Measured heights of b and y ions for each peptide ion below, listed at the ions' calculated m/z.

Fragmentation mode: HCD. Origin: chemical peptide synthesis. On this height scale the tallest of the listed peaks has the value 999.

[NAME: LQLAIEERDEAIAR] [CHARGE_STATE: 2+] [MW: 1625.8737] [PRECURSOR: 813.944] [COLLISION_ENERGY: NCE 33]
          m/z    intensidad    asignación
=========================================
     1452.769           300           b13
     1385.738            30           y12
     1381.732           150           b12
     1272.654            20           y11
     1268.648           170           b11
     1197.611           220           b10
     1088.533            30            y9
     1068.568           549            b9
      959.490            60            y8
      953.541            60            b8
      830.448           100            y7
      797.440            40            b7
      757.402           120       y13(2+)
      693.373           200       y12(2+)
      674.347           190            y6
      668.398            30            b6
      636.831            90       y11(2+)
      634.828            50       b11(2+)
      601.312            80       y10(2+)
      599.309            40       b10(2+)
      559.320           789            y5
      544.770            70        y9(2+)
      539.355            50            b5
      480.249           509        y8(2+)
      430.277           430            y4
      426.271           280            b4
      415.728           290        y7(2+)
      359.240            70            y3
      355.234           350            b3
      246.156           140            y2
      242.150           999            b2
      175.119           819            y1
END

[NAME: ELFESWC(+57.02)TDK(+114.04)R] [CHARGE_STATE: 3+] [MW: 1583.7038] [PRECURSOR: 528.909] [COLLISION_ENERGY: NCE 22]
          m/z    intensidad    asignación
=========================================
     1066.474            40            y7
      979.441            30            y6
      793.362           240            y5
      728.338            50       y10(2+)
      671.796           999        y9(2+)
      633.331           280            y4
      606.277            20            b5
      598.262           709        y8(2+)
      533.740           979        y7(2+)
      532.284            80            y3
      490.224           330        y6(2+)
      417.257           150            y2
      397.185           150        y5(2+)
      390.202            20            b3
      317.169            90        y4(2+)
      243.134           140            b2
      209.132            40        y2(2+)
      175.119            30            y1
END

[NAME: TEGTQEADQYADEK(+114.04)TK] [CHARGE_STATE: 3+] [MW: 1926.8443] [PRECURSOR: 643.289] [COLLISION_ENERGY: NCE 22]
          m/z    intensidad    asignación
=========================================
     1211.554            20            y9
     1123.454            40           b10
     1096.527            20            y8
      968.468           170            y7
      960.391           190            b9
      913.906            40       y15(2+)
      849.384           999       y14(2+)
      832.332            70            b8
      820.874            60       y13(2+)
      805.405           300            y6
      770.350            70       y12(2+)
      734.368           240            y5
      717.305            30            b7
      706.320            50       y11(2+)
      646.268            60            b6
      641.799            50       y10(2+)
      619.341            50            y4
      606.281            40        y9(2+)
      548.767            50        y8(2+)
      517.225            20            b5
      490.298            40            y3
      484.738            60        y7(2+)
      403.206            50        y6(2+)
      389.167            40            b4
      367.688            10        y5(2+)
      288.119            40            b3
      248.160            40            y2
      231.098           290            b2
      147.113            30            y1
END

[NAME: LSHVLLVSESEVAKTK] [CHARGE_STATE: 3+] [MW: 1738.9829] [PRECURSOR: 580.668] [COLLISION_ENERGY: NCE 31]
          m/z    intensidad    asignación
=========================================
     1077.579           130           y10
      978.510           659            y9
      891.478           280            y8
      849.519           130            b8
      813.957            70       y15(2+)
      770.441           140       y14(2+)
      762.436           949            y7
      701.911           170       y13(2+)
      675.404           410            y6
      663.419           999            b6
      652.377           170       y12(2+)
      595.835            80       y11(2+)
      550.335           709            b5
      546.361           649            y5
      539.293           110       y10(2+)
      533.301            30       b10(2+)
      489.759           320        y9(2+)
      447.293           529            y4
      446.243            70        y8(2+)
      437.251           559            b4
      425.263            60        b8(2+)
      381.721           320        y7(2+)
      376.255           200            y3
      338.182           320            b3
      332.213            70        b6(2+)
      273.684            30        y5(2+)
      248.160           180            y2
      201.123           190            b2
      147.113           180            y1
END

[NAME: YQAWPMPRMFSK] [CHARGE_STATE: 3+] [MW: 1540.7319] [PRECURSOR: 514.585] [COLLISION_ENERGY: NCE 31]
          m/z    intensidad    asignación
=========================================
     1179.580            10            y9
      993.501           539            y8
      896.448            70            y7
      765.408           330            y6
      689.842            40       y11(2+)
      625.812           130       y10(2+)
      590.294           170        y9(2+)
      497.254           999        y8(2+)
      448.728            30        y7(2+)
      383.207            50        y6(2+)
      363.166           100            b3
      292.129           280            b2
      234.145            30            y2
      147.113            80            y1
END

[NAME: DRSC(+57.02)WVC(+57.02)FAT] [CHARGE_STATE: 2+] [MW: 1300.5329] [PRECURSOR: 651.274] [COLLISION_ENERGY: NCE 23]
          m/z    intensidad    asignación
=========================================
     1182.482           230            b9
     1111.445           699            b8
      964.376           829            b7
      804.346           999            b6
      783.349            20            y6
      705.277           230            b5
      597.270            70            y5
      591.745           849        b9(2+)
      556.226           839        b8(2+)
      519.198            50            b4
      498.202           430            y4
      482.692           609        b7(2+)
      402.677           130        b6(2+)
      338.171           160            y3
      272.135            40            b2
      191.103           410            y2
      120.066           240            y1
END

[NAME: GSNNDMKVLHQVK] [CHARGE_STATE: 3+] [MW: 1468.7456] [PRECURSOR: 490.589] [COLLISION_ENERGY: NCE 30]
          m/z    intensidad    asignación
=========================================
     1097.614            20            y9
      846.377            40            b8
      747.309            50            b7
      723.451           549            y6
      706.869            50       y12(2+)
      663.353           939       y11(2+)
      624.383           619            y5
      612.793            20       b11(2+)
      606.332           999       y10(2+)
      549.310           440        y9(2+)
      511.299           769            y4
      491.797            70        y8(2+)
      374.240           230            y3
      362.229           160        y6(2+)
      312.695           130        y5(2+)
      259.104            20            b3
      256.153           120        y4(2+)
      246.181           140            y2
      147.113           300            y1
      145.061           380            b2
END

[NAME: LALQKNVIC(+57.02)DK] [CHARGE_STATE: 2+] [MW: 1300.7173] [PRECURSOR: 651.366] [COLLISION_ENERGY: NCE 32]
          m/z    intensidad    asignación
=========================================
     1155.619           150           b10
     1040.592            80            b9
      880.561           300            b8
      767.477           340            b7
      748.366           500            y6
      668.409           150            b6
      634.323           230            y5
      554.366           110            b5
      535.254           579            y4
      422.170           999            y3
      384.242            30        b7(2+)
      334.708            20        b6(2+)
      298.213            20            b3
      262.140           390            y2
      185.128            70            b2
      147.113           240            y1
END